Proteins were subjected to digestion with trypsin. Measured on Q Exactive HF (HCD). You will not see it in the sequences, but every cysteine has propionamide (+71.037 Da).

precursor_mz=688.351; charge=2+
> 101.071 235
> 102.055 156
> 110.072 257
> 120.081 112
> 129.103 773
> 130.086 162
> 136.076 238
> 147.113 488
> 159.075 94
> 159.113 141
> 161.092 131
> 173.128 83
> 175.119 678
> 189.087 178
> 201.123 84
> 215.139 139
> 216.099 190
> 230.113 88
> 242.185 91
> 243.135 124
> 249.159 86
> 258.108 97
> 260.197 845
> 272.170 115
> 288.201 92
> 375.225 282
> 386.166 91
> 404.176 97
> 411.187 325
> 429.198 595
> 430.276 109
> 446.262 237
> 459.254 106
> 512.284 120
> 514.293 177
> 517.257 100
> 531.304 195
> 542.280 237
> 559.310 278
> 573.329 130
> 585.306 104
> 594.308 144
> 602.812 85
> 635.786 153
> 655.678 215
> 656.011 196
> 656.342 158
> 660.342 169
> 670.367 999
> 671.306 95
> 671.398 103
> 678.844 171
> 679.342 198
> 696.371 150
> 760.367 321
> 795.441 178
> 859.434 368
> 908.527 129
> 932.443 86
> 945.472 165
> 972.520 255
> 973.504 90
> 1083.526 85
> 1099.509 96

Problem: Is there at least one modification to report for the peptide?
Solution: Yes, it has oxidation on M8.

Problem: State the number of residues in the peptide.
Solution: It has 12 residues.

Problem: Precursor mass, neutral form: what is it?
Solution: 1374.687 Da, the result of (m/z minus 1.00728) times 2.

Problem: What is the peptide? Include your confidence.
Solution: TSSQLVTM(+15.99)HDLK, very strong

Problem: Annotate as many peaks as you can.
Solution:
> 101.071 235 [Q immonium]
> 102.055 156 [?]
> 110.072 257 [H immonium]
> 120.081 112 [?]
> 129.103 773 [y1-H2O]
> 130.086 162 [y1-NH3]
> 136.076 238 [?]
> 147.113 488 [y1]
> 159.075 94 [?]
> 159.113 141 [?]
> 161.092 131 [a2]
> 173.128 83 [?]
> 175.119 678 [?]
> 189.087 178 [b2]
> 201.123 84 [?]
> 215.139 139 [?]
> 216.099 190 [?]
> 230.113 88 [?]
> 242.185 91 [y2-H2O]
> 243.135 124 [?]
> 249.159 86 [?]
> 258.108 97 [b3-H2O]
> 260.197 845 [y2]
> 272.170 115 [?]
> 288.201 92 [?]
> 375.225 282 [y3]
> 386.166 91 [b4-H2O]
> 404.176 97 [b4]
> 411.187 325 [?]
> 429.198 595 [?]
> 430.276 109 [?]
> 446.262 237 [?]
> 459.254 106 [?]
> 512.284 120 [y4]
> 514.293 177 [?]
> 517.257 100 [b5]
> 531.304 195 [?]
> 542.280 237 [y9-NH3 2+]
> 559.310 278 [?]
> 573.329 130 [?]
> 585.306 104 [y10-H2O 2+]
> 594.308 144 [y10 2+]
> 602.812 85 [?]
> 635.786 153 [?]
> 655.678 215 [?]
> 656.011 196 [?]
> 656.342 158 [?]
> 660.342 169 [?]
> 670.367 999 [?]
> 671.306 95 [?]
> 671.398 103 [?]
> 678.844 171 [?]
> 679.342 198 [p-H2O 2+]
> 696.371 150 [y6-CH4SO]
> 760.367 321 [y6]
> 795.441 178 [y7-CH4SO]
> 859.434 368 [y7]
> 908.527 129 [y8-CH4SO]
> 932.443 86 [?]
> 945.472 165 [?]
> 972.520 255 [y8]
> 973.504 90 [?]
> 1083.526 85 [?]
> 1099.509 96 [?]

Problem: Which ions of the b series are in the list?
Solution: b2, b4 and b5.

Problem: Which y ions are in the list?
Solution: y1, y2, y3, y4, y6, y7, y8 and y10.

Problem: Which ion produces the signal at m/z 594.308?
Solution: The ion y10 2+ gives the peak at m/z 594.308; it corresponds to the last 10 residues (SQLVTMHDLK), charge 2+.